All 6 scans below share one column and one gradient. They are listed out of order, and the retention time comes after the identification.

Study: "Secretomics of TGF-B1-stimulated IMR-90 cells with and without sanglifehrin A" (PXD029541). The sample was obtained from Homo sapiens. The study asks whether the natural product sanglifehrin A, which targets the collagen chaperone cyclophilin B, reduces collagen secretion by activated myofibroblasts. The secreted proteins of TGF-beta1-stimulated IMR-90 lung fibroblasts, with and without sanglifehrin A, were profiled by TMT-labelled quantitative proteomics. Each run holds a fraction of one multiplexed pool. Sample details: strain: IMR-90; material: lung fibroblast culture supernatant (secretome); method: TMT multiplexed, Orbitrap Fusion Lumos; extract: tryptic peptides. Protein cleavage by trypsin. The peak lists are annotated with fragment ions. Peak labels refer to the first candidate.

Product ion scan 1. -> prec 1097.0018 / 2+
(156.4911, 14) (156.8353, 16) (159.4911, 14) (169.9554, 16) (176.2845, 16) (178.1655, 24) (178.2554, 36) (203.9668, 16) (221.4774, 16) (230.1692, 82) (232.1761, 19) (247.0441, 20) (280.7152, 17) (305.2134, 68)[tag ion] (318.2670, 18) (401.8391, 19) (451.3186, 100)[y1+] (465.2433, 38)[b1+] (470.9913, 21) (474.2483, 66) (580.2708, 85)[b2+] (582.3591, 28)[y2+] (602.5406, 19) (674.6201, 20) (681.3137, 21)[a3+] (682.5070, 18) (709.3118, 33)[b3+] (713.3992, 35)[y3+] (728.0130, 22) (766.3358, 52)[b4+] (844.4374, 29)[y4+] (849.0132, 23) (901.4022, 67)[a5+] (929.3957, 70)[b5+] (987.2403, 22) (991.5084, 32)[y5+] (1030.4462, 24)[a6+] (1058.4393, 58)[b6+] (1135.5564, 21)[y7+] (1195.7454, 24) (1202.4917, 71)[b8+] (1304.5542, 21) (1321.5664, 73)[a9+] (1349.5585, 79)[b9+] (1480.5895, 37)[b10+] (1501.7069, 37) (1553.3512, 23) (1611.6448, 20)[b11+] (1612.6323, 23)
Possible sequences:
- [TMTpro]-C[Carbamidomethyl]DEGYESGFMMMK[TMTpro], 0.99
Eluted at 63.3 min

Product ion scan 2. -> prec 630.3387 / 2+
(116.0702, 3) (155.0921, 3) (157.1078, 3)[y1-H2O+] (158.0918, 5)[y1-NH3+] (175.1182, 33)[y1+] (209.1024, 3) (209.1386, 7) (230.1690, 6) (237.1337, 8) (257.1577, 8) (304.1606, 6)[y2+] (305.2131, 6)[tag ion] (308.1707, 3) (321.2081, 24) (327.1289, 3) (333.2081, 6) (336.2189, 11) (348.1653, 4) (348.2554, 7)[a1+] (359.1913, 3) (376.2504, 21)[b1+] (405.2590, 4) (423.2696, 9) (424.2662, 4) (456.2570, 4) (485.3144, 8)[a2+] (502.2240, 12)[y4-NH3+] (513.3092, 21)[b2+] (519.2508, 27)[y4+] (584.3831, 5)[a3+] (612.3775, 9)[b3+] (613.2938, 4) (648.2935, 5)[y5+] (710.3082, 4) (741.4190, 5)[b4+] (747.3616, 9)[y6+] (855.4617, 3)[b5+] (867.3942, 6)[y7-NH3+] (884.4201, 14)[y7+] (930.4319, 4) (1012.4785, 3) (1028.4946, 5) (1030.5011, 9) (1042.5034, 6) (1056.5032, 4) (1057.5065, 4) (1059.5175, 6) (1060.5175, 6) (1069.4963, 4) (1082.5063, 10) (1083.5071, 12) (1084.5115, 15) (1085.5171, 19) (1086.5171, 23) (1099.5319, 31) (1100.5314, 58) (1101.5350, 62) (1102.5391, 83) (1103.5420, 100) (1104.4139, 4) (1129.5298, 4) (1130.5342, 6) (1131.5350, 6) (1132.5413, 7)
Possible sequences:
- [TMTpro]-AHVENTER, 0.99
Eluted at 20.8 min

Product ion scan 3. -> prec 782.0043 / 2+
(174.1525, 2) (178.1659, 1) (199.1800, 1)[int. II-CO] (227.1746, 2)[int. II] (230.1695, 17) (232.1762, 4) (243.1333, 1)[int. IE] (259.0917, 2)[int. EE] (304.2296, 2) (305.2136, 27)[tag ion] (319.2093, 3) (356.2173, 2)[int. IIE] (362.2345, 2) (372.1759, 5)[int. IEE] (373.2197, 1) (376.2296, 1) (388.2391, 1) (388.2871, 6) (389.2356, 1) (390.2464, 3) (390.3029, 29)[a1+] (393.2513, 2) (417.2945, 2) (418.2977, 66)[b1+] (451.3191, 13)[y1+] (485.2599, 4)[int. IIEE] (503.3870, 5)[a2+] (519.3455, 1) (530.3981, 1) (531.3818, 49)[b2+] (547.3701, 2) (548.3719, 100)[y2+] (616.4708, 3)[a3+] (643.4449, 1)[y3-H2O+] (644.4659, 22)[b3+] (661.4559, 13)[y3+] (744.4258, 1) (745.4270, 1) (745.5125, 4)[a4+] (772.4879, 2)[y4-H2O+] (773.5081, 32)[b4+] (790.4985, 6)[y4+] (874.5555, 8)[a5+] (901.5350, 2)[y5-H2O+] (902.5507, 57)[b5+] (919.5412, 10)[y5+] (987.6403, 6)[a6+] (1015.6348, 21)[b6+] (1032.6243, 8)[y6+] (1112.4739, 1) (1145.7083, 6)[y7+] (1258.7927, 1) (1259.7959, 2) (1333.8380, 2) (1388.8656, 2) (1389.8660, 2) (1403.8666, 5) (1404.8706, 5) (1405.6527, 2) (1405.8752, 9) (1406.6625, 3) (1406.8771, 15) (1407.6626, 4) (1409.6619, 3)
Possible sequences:
- [TMTpro]-IIIEELPK[TMTpro], 0.99
Eluted at 64.0 min

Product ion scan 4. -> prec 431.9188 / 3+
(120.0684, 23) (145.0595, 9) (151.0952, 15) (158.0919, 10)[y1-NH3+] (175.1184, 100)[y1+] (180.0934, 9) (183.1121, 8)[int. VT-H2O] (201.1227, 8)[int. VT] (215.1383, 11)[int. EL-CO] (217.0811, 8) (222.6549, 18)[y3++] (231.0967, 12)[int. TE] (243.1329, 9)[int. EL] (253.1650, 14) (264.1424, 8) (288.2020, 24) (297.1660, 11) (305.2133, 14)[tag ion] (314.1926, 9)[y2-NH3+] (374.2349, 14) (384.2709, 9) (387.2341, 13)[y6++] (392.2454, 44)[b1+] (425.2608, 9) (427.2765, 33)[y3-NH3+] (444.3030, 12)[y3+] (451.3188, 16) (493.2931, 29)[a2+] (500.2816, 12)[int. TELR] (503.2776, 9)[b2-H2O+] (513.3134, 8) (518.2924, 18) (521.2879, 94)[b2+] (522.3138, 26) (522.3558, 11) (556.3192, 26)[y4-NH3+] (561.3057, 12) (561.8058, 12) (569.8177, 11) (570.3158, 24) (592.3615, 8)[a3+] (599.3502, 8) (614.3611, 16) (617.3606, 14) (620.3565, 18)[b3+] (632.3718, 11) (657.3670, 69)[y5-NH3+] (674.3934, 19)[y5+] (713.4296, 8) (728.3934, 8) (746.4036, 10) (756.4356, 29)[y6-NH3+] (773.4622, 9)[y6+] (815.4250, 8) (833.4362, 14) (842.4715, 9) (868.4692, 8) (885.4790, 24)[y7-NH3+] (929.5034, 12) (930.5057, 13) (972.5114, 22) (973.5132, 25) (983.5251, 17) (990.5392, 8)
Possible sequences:
- [TMTpro]-SEVTELRR, 0.99
Eluted at 42.6 min

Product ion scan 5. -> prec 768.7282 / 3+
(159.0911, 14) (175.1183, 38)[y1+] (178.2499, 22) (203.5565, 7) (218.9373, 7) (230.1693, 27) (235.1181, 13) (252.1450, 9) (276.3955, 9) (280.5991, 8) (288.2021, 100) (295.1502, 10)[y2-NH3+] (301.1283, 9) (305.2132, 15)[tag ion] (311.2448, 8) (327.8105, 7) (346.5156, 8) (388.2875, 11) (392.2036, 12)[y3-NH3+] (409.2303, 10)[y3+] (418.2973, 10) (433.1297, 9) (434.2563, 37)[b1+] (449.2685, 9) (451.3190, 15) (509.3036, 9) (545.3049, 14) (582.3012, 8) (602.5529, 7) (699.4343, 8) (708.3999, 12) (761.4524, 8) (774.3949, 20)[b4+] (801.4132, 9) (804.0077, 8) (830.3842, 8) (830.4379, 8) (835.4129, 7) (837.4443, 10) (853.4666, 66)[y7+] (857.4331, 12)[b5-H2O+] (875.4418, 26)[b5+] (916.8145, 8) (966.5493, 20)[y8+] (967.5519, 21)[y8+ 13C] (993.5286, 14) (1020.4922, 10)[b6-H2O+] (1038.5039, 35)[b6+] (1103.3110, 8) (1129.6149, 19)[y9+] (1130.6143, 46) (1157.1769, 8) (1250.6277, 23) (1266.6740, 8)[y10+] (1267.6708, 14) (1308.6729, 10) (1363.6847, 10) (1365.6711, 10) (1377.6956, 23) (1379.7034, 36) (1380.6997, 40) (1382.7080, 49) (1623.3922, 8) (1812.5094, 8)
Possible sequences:
- [TMTpro]-EPQDTYHYLPFSLPHR, 0.99
Further peaks fit a co-eluting peptide: [TMTpro]-GFQALGDAADIR [z=2] - 288.20 = y2+, 509.30 = b2+, 545.30 = y5+, 708.40 = b4+, 830.44 = y8+, 993.53 = b7+, 1250.63 = b10+
Eluted at 59.8 min

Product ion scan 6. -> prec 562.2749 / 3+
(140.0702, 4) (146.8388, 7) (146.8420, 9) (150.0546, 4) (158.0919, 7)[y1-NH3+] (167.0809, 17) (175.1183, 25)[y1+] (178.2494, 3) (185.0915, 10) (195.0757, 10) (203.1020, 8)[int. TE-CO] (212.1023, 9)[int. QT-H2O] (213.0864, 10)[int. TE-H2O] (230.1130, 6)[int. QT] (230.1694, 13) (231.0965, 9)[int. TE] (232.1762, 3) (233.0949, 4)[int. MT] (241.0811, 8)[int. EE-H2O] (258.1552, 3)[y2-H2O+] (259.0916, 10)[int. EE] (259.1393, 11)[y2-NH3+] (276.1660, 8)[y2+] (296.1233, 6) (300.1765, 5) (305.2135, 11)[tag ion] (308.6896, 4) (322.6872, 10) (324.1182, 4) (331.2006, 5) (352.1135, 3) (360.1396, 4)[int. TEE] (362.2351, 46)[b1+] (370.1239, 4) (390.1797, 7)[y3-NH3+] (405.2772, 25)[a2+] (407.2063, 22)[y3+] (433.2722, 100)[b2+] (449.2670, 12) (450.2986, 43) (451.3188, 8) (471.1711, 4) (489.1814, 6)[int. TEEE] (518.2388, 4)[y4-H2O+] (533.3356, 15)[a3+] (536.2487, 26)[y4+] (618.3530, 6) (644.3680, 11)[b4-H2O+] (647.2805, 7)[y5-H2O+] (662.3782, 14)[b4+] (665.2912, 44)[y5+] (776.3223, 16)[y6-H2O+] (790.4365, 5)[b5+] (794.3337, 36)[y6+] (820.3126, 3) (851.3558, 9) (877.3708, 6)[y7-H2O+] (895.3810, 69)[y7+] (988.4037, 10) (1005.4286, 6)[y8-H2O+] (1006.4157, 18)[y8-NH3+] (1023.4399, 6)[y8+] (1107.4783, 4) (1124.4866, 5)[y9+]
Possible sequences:
- [TMTpro]-GAQTQTEEEMTR, 0.99
Eluted at 45.9 min